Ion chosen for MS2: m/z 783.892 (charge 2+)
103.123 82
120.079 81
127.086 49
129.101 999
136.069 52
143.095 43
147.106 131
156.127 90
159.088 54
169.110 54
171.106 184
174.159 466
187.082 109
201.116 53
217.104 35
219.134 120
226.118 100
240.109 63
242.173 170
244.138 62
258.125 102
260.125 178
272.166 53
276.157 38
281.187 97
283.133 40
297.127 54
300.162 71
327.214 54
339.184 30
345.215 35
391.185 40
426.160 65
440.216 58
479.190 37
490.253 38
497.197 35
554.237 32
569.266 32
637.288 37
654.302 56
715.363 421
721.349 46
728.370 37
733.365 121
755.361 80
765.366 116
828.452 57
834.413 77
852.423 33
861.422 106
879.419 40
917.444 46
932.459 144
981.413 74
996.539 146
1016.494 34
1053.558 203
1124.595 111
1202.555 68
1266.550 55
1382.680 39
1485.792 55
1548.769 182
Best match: QGAGEAGPALPQVDEK, probability 99%
Explained intensity: 40%; Measured neutral mass: 1565.769 Da; Residues whose order the peaks leave open: Q1-E5, P8-A9, P11-Q12, E15-K16
Ion assignments:
103.123 82 ?
120.079 81 ?
127.086 49 ?
129.101 999 y(1)-H2O
136.069 52 ?
143.095 43 ?
147.106 131 ?
156.127 90 ?
159.088 54 ?
169.110 54 ?
171.106 184 ?
174.159 466 ?
187.082 109 ?
201.116 53 ?
217.104 35 ?
219.134 120 ?
226.118 100 internal AGP
240.109 63 ?
242.173 170 ?
244.138 62 ?
258.125 102 ?
260.125 178 ?
272.166 53 ?
276.157 38 y(2)
281.187 97 ?
283.133 40 ?
297.127 54 ?
300.162 71 ?
327.214 54 ?
339.184 30 ?
345.215 35 ?
391.185 40 y(3)
426.160 65 b(5)-NH3
440.216 58 internal PQVD
479.190 37 ?
490.253 38 y(4)
497.197 35 b(6)-NH3
554.237 32 ?
569.266 32 ?
637.288 37 ?
654.302 56 ?
715.363 421 y(6)
721.349 46 ?
728.370 37 ?
733.365 121 ?
755.361 80 ?
765.366 116 ?
828.452 57 y(7)
834.413 77 b(10)-H2O
852.423 33 b(10)
861.422 106 ?
879.419 40 ?
917.444 46 ?
932.459 144 b(11)-NH3
981.413 74 ?
996.539 146 y(9)
1016.494 34 ?
1053.558 203 y(10)
1124.595 111 y(11)
1202.555 68 ?
1266.550 55 ?
1382.680 39 ?
1485.792 55 ?
1548.769 182 ?

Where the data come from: Enzyme used for proteolysis: trypsin.